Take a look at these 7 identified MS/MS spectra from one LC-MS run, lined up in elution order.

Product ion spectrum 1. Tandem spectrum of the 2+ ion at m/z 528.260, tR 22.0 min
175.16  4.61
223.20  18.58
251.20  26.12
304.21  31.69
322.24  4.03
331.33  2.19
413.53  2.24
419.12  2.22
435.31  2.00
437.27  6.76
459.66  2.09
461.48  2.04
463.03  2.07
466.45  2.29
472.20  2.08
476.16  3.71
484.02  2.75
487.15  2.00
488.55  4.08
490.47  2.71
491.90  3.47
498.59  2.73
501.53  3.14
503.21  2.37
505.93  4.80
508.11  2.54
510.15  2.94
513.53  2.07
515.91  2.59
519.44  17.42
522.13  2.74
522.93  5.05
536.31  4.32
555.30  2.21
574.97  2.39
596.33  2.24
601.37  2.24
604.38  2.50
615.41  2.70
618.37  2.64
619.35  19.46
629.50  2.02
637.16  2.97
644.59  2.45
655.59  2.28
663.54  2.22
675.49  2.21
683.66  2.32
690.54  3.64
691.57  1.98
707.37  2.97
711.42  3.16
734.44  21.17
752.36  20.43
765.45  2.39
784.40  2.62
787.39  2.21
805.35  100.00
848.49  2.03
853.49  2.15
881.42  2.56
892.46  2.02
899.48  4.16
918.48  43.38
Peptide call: HLADVTDER
Confidence: secure
PTMs: none
Calculated mass: 1054.5043 Da
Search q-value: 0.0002
Precursor neutral mass: 1054.505 Da
Interpreted peaks: 175.16 = y1, 304.21 = y2, 619.35 = y5, 734.44 = y6, 805.35 = y7, 918.48 = y8, 251.20 = b2, 322.24 = b3, 437.27 = b4, 536.31 = b5, 752.36 = b7, 881.42 = b8, 503.21 = y4-NH3, 601.37 = y5-H2O, 787.39 = y7-H2O, 223.20 = a2, 853.49 = a8, 519.44 = p-H2O++

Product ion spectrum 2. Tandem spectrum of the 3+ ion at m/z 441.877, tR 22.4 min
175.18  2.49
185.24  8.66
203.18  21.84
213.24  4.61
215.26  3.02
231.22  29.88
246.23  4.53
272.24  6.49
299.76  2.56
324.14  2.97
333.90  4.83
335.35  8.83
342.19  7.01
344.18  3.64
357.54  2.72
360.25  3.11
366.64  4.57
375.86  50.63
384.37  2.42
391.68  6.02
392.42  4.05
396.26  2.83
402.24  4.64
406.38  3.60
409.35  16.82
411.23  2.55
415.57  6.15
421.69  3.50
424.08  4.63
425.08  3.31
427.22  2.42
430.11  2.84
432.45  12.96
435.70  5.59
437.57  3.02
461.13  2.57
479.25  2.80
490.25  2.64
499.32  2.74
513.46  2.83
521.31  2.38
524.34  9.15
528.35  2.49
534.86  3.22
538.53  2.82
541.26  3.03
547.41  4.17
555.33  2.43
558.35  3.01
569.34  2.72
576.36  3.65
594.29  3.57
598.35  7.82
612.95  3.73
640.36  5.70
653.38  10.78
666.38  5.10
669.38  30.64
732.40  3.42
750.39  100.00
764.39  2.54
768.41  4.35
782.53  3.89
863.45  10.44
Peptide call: TETEIPEDHPR
Confidence: secure
PTMs: none
Calculated mass: 1322.6103 Da
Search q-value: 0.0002
Precursor neutral mass: 1322.609 Da
Interpreted peaks: 175.18 = y1, 272.24 = y2, 409.35 = y3, 524.34 = y4, 653.38 = y5, 750.39 = y6, 375.86 = y6++, 863.45 = y7, 432.45 = y7++, 547.41 = y9++, 231.22 = b2, 203.18 = a2

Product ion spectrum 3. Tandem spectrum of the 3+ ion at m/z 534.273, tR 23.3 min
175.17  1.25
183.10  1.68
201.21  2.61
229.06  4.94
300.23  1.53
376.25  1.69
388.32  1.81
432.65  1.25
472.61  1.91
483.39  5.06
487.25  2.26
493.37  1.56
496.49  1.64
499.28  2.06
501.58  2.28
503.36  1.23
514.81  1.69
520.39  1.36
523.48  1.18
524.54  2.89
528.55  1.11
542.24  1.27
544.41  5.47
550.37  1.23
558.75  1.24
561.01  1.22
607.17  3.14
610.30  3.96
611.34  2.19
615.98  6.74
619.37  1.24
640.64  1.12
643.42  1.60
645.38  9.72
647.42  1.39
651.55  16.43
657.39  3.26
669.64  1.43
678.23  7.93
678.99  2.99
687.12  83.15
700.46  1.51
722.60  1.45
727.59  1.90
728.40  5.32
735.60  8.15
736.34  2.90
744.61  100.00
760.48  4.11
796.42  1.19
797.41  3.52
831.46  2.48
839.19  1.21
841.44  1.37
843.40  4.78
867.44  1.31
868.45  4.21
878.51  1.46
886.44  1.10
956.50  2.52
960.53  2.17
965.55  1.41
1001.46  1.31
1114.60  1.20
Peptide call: IDAANREADTGVNVR
Confidence: secure
PTMs: none
Calculated mass: 1599.7965 Da
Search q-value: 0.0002
Precursor neutral mass: 1599.797 Da
Interpreted peaks: 487.25 = y4, 544.41 = y5, 645.38 = y6, 760.48 = y7, 831.46 = y8, 960.53 = y9, 615.98 = y11++, 651.55 = y12++, 687.12 = y13++, 744.61 = y14++, 229.06 = b2, 956.50 = b9, 735.60 = y14-H2O++, 201.21 = a2

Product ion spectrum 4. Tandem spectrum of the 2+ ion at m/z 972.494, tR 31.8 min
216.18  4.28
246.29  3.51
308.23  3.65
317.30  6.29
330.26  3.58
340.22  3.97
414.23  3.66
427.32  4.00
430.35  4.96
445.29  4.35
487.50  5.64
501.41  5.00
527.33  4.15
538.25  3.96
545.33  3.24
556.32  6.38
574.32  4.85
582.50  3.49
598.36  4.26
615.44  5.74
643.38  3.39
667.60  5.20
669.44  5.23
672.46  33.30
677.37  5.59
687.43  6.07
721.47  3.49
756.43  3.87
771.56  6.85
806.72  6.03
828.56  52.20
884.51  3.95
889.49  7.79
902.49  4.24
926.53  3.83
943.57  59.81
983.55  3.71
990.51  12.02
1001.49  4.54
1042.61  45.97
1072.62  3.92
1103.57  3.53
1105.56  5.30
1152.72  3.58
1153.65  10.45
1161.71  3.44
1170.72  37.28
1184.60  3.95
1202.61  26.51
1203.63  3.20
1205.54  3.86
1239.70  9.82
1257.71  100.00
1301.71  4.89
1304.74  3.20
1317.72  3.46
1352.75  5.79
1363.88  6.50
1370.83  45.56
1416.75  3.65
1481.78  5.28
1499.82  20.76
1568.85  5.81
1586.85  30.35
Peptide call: AASQSELSQVDGVGNALAAR
Confidence: secure
PTMs: none
Calculated mass: 1942.9708 Da
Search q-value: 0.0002
Precursor neutral mass: 1942.973 Da
Interpreted peaks: 246.29 = y2, 317.30 = y3, 430.35 = y4, 501.41 = y5, 615.44 = y6, 672.46 = y7, 771.56 = y8, 828.56 = y9, 943.57 = y10, 1042.61 = y11, 1170.72 = y12, 1257.71 = y13, 1370.83 = y14, 1499.82 = y15, 1586.85 = y16, 445.29 = b5, 574.32 = b6, 687.43 = b7, 902.49 = b9, 1001.49 = b10, 598.36 = y6-NH3, 926.53 = y10-NH3, 1152.72 = y12-H2O, 1153.65 = y12-NH3, 1239.70 = y13-H2O, 1352.75 = y14-H2O, 1481.78 = y15-H2O, 1568.85 = y16-H2O, 340.22 = b4-H2O, 427.32 = b5-H2O, 556.32 = b6-H2O, 669.44 = b7-H2O, 756.43 = b8-H2O, 884.51 = b9-H2O, 983.55 = b10-H2O, 330.26 = a4, 1301.71 = a14

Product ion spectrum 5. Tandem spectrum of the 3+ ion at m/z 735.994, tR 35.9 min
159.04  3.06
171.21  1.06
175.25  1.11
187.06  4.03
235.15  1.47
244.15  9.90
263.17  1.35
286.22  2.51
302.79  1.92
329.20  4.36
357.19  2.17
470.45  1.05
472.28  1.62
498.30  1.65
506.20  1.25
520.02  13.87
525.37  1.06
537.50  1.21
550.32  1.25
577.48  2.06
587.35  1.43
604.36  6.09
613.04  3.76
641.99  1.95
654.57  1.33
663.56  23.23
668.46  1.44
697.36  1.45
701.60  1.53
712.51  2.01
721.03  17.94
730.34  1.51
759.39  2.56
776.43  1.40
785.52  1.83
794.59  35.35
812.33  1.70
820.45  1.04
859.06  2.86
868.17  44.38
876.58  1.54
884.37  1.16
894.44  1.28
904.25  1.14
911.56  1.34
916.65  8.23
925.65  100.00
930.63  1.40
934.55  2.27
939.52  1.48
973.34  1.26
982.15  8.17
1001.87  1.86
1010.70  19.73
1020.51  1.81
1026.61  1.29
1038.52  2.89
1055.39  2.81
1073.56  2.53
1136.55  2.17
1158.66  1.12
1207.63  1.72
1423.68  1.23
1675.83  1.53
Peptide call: DAGIDFFDTADVYGDGRSER
Confidence: secure
PTMs: none
Calculated mass: 2204.9611 Da
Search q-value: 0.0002
Precursor neutral mass: 2204.960 Da
Interpreted peaks: 604.36 = y5, 1038.52 = y9, 520.02 = y9++, 577.48 = y10++, 613.04 = y11++, 663.56 = y12++, 721.03 = y13++, 794.59 = y14++, 868.17 = y15++, 925.65 = y16++, 982.15 = y17++, 1010.70 = y18++, 187.06 = b2, 244.15 = b3, 357.19 = b4, 286.22 = y2-H2O, 759.39 = y7-NH3, 1136.55 = y10-NH3, 859.06 = y15-H2O++, 916.65 = y16-H2O++, 159.04 = a2, 329.20 = a4

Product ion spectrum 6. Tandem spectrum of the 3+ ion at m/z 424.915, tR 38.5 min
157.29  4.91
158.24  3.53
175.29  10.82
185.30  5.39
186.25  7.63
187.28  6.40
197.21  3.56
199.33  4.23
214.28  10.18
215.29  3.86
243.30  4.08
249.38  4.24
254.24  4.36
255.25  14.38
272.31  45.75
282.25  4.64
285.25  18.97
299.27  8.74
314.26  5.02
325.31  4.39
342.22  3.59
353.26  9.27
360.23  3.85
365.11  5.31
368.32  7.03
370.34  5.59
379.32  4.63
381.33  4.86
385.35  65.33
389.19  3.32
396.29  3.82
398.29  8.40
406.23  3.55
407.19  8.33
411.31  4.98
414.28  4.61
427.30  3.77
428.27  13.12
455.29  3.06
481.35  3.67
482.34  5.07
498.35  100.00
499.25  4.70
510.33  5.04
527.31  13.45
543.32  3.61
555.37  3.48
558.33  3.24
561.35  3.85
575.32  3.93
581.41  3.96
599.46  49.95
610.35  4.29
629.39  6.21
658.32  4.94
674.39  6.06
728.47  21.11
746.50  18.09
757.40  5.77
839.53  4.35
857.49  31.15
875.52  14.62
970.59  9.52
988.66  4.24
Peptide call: VNALEFTLLPR
Confidence: secure
PTMs: none
Calculated mass: 1271.7238 Da
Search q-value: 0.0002
Precursor neutral mass: 1271.723 Da
Interpreted peaks: 175.29 = y1, 272.31 = y2, 385.35 = y3, 498.35 = y4, 599.46 = y5, 746.50 = y6, 875.52 = y7, 988.66 = y8, 214.28 = b2, 285.25 = b3, 398.29 = b4, 527.31 = b5, 674.39 = b6, 254.24 = y2-H2O, 368.32 = y3-NH3, 481.35 = y4-NH3, 581.41 = y5-H2O, 728.47 = y6-H2O, 970.59 = y8-H2O, 510.33 = b5-NH3, 757.40 = b7-H2O, 186.25 = a2, 370.34 = a4, 255.25 = y2-NH3 or b5-H2O++, 499.25 = y4 isotope

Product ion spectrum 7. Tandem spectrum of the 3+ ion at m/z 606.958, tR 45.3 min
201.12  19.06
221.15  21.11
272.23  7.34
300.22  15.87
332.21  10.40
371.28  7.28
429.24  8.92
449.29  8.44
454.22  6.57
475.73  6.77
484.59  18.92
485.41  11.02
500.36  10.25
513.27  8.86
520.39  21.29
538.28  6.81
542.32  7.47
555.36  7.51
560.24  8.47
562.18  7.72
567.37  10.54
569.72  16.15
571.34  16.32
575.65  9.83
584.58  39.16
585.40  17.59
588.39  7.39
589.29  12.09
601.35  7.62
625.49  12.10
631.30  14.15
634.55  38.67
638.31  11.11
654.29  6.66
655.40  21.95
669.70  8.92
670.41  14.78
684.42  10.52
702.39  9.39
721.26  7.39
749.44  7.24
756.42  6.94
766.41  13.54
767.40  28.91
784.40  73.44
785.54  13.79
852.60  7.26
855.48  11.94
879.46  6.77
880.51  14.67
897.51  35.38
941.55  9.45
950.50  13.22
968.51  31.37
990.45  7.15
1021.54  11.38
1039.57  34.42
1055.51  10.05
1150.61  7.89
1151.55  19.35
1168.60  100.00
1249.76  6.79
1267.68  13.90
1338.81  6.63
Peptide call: LNGLDAAELAAEVAEMMA
Confidence: secure
PTMs: none
Calculated mass: 1817.8539 Da
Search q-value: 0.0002
Precursor neutral mass: 1817.852 Da
Interpreted peaks: 221.15 = y2, 513.27 = b5, 655.40 = b7, 784.40 = b8, 897.51 = b9, 449.29 = b9++, 968.51 = b10, 1039.57 = b11, 520.39 = b11++, 1168.60 = b12, 584.58 = b12++, 1267.68 = b13, 634.55 = b13++, 1338.81 = b14, 567.37 = b6-NH3, 638.31 = b7-NH3, 766.41 = b8-H2O, 767.40 = b8-NH3, 879.46 = b9-H2O, 880.51 = b9-NH3, 950.50 = b10-H2O, 475.73 = b10-H2O++, 1021.54 = b11-H2O, 1150.61 = b12-H2O, 1151.55 = b12-NH3, 1249.76 = b13-H2O, 625.49 = b13-H2O++, 756.42 = a8, 785.54 = b8 isotope

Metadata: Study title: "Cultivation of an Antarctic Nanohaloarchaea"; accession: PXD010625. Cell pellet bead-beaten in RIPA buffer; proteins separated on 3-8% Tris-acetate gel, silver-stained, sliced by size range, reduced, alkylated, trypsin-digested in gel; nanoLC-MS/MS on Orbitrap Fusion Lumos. Digest: trypsin. Acquisition instrument: Orbitrap Fusion Lumos. The fragment scans are low resolution (about ±0.5 m/z).